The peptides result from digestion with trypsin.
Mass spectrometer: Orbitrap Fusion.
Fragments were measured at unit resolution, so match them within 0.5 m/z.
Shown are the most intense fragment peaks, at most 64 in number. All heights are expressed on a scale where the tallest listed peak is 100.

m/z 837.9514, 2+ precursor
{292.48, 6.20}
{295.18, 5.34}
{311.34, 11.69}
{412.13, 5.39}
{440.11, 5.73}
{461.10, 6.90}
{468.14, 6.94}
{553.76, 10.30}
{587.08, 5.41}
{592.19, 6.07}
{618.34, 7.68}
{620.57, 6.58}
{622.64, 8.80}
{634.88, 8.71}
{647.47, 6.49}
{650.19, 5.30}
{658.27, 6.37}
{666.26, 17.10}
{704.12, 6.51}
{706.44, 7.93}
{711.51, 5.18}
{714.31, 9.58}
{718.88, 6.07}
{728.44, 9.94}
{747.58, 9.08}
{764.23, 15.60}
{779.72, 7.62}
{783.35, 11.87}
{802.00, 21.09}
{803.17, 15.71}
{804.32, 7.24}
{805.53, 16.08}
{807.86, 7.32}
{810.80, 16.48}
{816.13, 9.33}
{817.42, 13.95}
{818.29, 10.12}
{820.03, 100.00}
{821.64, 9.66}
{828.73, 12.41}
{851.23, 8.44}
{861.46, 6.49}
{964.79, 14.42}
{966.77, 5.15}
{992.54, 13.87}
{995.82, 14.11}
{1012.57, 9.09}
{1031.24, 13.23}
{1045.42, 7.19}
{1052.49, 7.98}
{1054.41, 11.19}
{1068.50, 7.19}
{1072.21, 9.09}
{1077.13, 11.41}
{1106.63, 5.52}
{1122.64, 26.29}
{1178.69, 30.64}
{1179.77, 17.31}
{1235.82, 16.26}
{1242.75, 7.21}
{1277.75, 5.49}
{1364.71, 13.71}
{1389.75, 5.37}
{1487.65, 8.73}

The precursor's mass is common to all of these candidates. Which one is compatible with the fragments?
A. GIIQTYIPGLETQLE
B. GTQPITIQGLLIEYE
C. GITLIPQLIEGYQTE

It is B, GTQPITIQGLLIEYE. Number of matched b and y ions: 1 for A, 11 for B and 0 for C.

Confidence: 99%
Matched peaks: 311.34 is y2, 440.11 is y3, 666.26 is y5, 1178.69 is y10, 711.51 is b7, 1122.64 is b11, 1235.82 is b12, 1364.71 is b13, 992.54 is b10-NH3, 828.73 is precursor-H2O++, 1179.77 is y10 isotope